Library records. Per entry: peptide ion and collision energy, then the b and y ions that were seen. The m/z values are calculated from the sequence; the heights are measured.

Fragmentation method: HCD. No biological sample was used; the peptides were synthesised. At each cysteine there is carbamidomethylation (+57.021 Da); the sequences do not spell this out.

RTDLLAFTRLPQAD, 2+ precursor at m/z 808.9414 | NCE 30
```text
258.156/4% (b2)
373.183/63% (b3)
430.193/17% (y4)
459.756/3% (b8²⁺)
486.267/6% (b4)
537.806/12% (b9²⁺)
543.277/6% (y5)
594.348/13% (b10²⁺)
670.388/6% (b6)
706.904/9% (b12²⁺)
742.423/31% (b13²⁺)
800.426/100% (y7)
817.457/5% (b7)
947.495/5% (y8)
1018.532/6% (y9)
1131.616/6% (y10)
1244.700/26% (y11)
1460.774/5% (y13)
```

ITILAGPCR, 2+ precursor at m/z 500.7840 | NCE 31
```text
175.119/4% (y1)
215.139/29% (b2)
328.223/12% (b3)
337.176/1% (y6²⁺)
432.202/13% (y3)
441.307/3% (b4)
489.224/64% (y4)
560.261/100% (y5)
673.345/78% (y6)
786.429/53% (y7)
887.477/20% (y8)
```

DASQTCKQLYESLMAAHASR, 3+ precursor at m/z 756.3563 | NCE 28
```text
175.119/19% (y1)
187.071/16% (b2)
235.627/15% (y4²⁺)
262.151/7% (y2)
271.146/4% (y5²⁺)
274.103/4% (b3)
306.664/13% (y6²⁺)
333.188/16% (y3)
372.185/27% (y7²⁺)
428.727/8% (y8²⁺)
460.201/13% (b8²⁺)
470.247/36% (y4)
472.243/19% (y9²⁺)
503.210/5% (b5)
516.743/15% (b9²⁺)
536.764/11% (y10²⁺)
541.284/49% (y5)
598.274/17% (b10²⁺)
612.321/80% (y6)
618.296/14% (y11²⁺)
662.796/16% (b11²⁺)
706.312/17% (b12²⁺)
738.867/6% (y13²⁺)
743.362/100% (y7)
856.446/19% (y8)
882.930/8% (y15²⁺)
919.394/18% (b8)
933.453/15% (y16²⁺)
943.478/33% (y9)
997.483/7% (y17²⁺)
1032.478/33% (b9)
1040.999/6% (y18²⁺)
1072.520/23% (y10)
1235.584/12% (y11)
```

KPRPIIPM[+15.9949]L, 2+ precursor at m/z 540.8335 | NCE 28
```text
132.102/1% (y1)
279.137/5% (y2)
353.242/2% (b6²⁺)
376.190/85% (y3)
382.256/2% (b3)
401.769/14% (b7²⁺)
475.286/30% (b8²⁺)
489.274/2% (y4)
592.393/4% (b5)
699.411/1% (y6)
705.477/100% (b6)
949.565/3% (b8)
952.565/9% (y8)
```

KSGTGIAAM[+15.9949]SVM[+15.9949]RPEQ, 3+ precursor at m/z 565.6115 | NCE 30
```text
147.076/32% (y1)
216.134/2% (b2)
272.658/1% (b6²⁺)
273.156/1% (b3)
276.119/2% (y2)
308.177/12% (b7²⁺)
343.695/19% (b8²⁺)
373.172/13% (y3)
374.203/1% (b4)
388.192/9% (y6²⁺)
417.213/17% (b9²⁺)
431.225/7% (b5)
431.708/4% (y7²⁺)
460.729/8% (b10²⁺)
505.226/13% (y8²⁺)
529.273/32% (y4)
540.744/4% (y9²⁺)
544.309/39% (b6)
576.263/1% (y10²⁺)
615.346/60% (b7)
661.831/12% (b13²⁺)
676.308/100% (y5)
686.383/78% (b8)
774.879/21% (b15²⁺)
775.377/38% (y6)
833.419/14% (b9)
862.409/61% (y7)
920.451/14% (b10)
1009.444/9% (y8)
1019.519/2% (b11)
1080.481/3% (y9)
1151.518/1% (y10)
```

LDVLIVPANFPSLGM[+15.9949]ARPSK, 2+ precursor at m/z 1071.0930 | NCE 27
```text
229.118/2% (b2)
328.187/29% (b3)
331.198/3% (y3)
441.271/60% (b4)
554.355/52% (b5)
653.423/23% (b6)
744.885/39% (y14²⁺)
762.393/4% (y7)
794.419/16% (y15²⁺)
850.961/4% (y16²⁺)
875.477/1% (y8)
907.503/2% (y17²⁺)
957.037/5% (y18²⁺)
1059.562/17% (y10)
1082.625/3% (b10)
1206.630/5% (y11)
1320.673/4% (y12)
1391.710/2% (y13)
1488.763/100% (y14)
1587.831/17% (y15)
1700.915/4% (y16)
```

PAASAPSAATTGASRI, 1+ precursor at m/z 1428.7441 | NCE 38
```text
169.097/44% (b2)
240.134/55% (b3)
288.203/8% (y2)
327.166/100% (b4)
375.235/5% (y3)
398.203/57% (b5)
495.256/12% (b6)
503.294/21% (y5)
582.288/13% (b7)
604.341/14% (y6)
653.325/18% (b8)
705.389/13% (y7)
724.362/13% (b9)
776.426/7% (y8)
847.463/11% (y9)
934.495/6% (y10)
1031.548/26% (y11)
1102.585/14% (y12)
1141.548/5% (b14)
1189.617/5% (y13)
1260.654/5% (y14)
1297.650/39% (b15)
```

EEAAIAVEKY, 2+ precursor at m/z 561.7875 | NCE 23
```text
182.081/10% (y1)
259.092/16% (b2)
310.176/13% (y2)
330.130/7% (b3)
361.708/3% (y6²⁺)
397.226/2% (y7²⁺)
401.167/10% (b4)
432.745/3% (y8²⁺)
439.219/22% (y3)
471.251/1% (b9²⁺)
514.251/6% (b5)
538.287/29% (y4)
585.288/4% (b6)
609.324/100% (y5)
684.356/3% (b7)
722.408/37% (y6)
793.445/17% (y7)
813.399/3% (b8)
864.483/28% (y8)
941.494/1% (b9)
```

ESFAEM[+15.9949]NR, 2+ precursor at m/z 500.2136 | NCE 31
```text
175.119/7% (y1)
217.082/12% (b2)
283.124/2% (y4²⁺)
289.162/14% (y2)
318.642/8% (y5²⁺)
364.150/3% (b3)
392.176/17% (y6²⁺)
435.692/1% (y7²⁺)
436.197/43% (y3)
565.240/82% (y4)
636.277/100% (y5)
783.345/28% (y6)
870.377/6% (y7)
```

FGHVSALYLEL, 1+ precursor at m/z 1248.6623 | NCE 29
```text
342.156/48% (b3)
441.224/47% (b4)
528.257/23% (b5)
599.294/56% (b6)
712.378/99% (b7)
875.441/100% (b8)
988.525/81% (b9)
1044.572/7% (y9)
1117.568/58% (b10)
```

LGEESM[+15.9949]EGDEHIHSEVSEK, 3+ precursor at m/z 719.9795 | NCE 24
```text
147.113/7% (y1)
171.113/35% (b2)
276.155/3% (y2)
300.155/27% (b3)
363.187/4% (y3)
429.198/21% (b4)
462.256/3% (y4)
464.740/4% (y8²⁺)
533.270/5% (y9²⁺)
597.791/27% (y10²⁺)
615.733/11% (b11²⁺)
655.305/3% (y11²⁺)
663.265/23% (b6)
672.275/3% (b12²⁺)
678.330/10% (y6)
683.815/32% (y12²⁺)
740.804/5% (b13²⁺)
748.337/33% (y13²⁺)
792.308/4% (b7)
815.389/15% (y7)
821.854/27% (y14²⁺)
849.329/3% (b8)
865.370/100% (y15²⁺)
898.376/7% (b16²⁺)
928.473/3% (y8)
929.892/76% (y16²⁺)
964.356/9% (b9)
994.413/33% (y17²⁺)
1006.413/5% (b18²⁺)
1022.924/97% (y18²⁺)
```

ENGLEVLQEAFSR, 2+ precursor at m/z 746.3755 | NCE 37
```text
175.119/18% (y1)
244.093/12% (b2)
262.151/14% (y2)
301.114/32% (b3)
369.182/19% (y6²⁺)
409.219/14% (y3)
414.198/7% (b4)
480.257/38% (y4)
543.241/3% (b5)
609.299/31% (y5)
642.309/1% (b6)
737.358/56% (y6)
850.442/100% (y7)
949.510/69% (y8)
1078.553/72% (y9)
1191.637/9% (y10)
1248.658/17% (y11)
```

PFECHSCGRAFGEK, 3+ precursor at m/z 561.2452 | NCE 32
```text
147.113/27% (y1)
245.128/23% (b2)
276.155/3% (y2)
333.177/10% (y3)
336.134/4% (b5²⁺)
374.171/10% (b3)
379.650/1% (b6²⁺)
462.721/2% (y8²⁺)
506.237/18% (y9²⁺)
534.202/3% (b4)
551.282/3% (y5)
574.767/31% (y10²⁺)
601.745/2% (b10²⁺)
654.782/47% (y11²⁺)
671.261/4% (b5)
675.279/3% (b11²⁺)
703.790/9% (b12²⁺)
719.304/74% (y12²⁺)
764.405/9% (y7)
768.311/22% (b13²⁺)
792.838/100% (y13²⁺)
924.436/12% (y8)
1011.468/25% (y9)
1148.527/8% (y10)
```

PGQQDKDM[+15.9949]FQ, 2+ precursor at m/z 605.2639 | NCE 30
```text
147.076/100% (y1)
155.081/21% (b2)
283.140/54% (b3)
294.145/61% (y2)
385.177/7% (b7²⁺)
411.199/29% (b4)
441.180/12% (y3)
458.695/22% (b8²⁺)
464.197/2% (y7²⁺)
526.226/40% (b5)
528.227/6% (y8²⁺)
532.229/29% (b9²⁺)
556.737/6% (y9²⁺)
654.321/18% (b6)
684.302/19% (y5)
769.348/16% (b7)
799.329/25% (y6)
916.383/22% (b8)
927.388/18% (y7)
1055.446/4% (y8)
1063.451/23% (b9)
1112.468/36% (y9)
```